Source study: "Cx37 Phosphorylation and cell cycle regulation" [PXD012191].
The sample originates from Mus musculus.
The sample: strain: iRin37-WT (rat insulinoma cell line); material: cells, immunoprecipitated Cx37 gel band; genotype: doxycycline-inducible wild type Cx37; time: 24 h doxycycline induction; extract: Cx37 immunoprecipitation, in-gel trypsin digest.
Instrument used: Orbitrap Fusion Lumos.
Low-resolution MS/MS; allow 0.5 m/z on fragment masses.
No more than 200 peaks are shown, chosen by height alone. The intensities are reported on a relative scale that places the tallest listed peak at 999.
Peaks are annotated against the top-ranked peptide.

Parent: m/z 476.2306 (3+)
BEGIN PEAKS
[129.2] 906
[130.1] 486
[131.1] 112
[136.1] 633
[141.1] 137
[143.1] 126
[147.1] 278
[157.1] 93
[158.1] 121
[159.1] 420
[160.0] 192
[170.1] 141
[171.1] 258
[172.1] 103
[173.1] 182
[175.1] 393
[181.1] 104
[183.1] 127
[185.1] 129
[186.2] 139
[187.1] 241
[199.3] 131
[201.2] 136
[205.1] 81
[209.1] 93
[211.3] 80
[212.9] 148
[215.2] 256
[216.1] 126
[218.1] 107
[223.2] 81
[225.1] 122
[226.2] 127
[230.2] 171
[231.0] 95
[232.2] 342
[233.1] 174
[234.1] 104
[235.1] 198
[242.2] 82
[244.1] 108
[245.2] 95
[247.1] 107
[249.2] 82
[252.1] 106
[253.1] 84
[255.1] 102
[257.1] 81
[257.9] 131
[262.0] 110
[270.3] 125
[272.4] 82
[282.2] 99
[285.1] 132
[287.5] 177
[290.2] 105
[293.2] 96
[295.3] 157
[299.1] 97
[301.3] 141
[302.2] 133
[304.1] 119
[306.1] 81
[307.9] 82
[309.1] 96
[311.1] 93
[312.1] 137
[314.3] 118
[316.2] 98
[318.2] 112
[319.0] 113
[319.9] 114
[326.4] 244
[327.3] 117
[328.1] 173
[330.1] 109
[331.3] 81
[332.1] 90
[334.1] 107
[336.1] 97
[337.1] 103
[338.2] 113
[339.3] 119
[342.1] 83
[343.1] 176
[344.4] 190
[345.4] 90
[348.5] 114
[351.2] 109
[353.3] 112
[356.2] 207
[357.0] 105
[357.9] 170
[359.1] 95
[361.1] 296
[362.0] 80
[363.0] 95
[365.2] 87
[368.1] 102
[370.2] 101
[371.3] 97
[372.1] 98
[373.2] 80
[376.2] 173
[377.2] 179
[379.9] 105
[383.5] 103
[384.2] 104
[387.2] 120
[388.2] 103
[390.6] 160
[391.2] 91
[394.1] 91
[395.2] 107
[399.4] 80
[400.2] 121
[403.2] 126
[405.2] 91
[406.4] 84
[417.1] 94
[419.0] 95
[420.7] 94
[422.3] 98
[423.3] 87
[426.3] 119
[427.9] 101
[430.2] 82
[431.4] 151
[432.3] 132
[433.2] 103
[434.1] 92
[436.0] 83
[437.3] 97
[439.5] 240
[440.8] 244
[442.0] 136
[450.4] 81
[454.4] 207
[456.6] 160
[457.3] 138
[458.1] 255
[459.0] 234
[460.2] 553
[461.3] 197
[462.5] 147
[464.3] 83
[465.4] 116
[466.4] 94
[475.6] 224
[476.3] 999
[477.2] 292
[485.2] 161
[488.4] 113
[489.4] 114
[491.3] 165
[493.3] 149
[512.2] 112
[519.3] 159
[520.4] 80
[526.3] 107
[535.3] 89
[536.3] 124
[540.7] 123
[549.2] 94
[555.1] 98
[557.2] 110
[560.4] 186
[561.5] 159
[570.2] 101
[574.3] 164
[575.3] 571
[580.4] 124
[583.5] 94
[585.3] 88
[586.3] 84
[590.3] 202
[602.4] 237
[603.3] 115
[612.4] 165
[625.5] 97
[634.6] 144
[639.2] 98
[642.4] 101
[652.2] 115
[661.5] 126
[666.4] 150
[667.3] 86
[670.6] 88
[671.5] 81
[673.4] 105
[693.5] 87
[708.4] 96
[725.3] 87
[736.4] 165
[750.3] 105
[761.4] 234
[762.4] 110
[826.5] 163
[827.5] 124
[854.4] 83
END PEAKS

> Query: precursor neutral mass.
1425.670 Da, which is the difference m/z − 1.00728 multiplied by 3.

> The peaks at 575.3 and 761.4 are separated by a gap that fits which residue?
gap=186.1; residue=tryptophan (W); residue mass=186.1

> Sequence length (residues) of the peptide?
Its length is 12 residues.

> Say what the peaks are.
{"136.1": "Y immonium", "159.1": "W immonium", "175.1": "y1", "232.2": "y2", "361.1": "y3", "362.0": "y3 iso1", "460.2": "y4", "461.3": "y4 iso1", "519.3": "b5", "575.3": "y5", "666.4": "b6", "761.4": "y6", "762.4": "y6 iso1"}

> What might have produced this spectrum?
GKGIYM[Oxidation]WDVEGR
Confidence in the match: very strong
Next best: nothing close

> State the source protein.
Ornithine aminotransferase, mitochondrial (Oat, P29758), residues 65 to 76.

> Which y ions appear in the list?
y1, y2, y3, y4, y5 and y6.

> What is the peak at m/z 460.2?
Ion y4 is the peak at m/z 460.2: the last 4 residues (VEGR), charge 1+.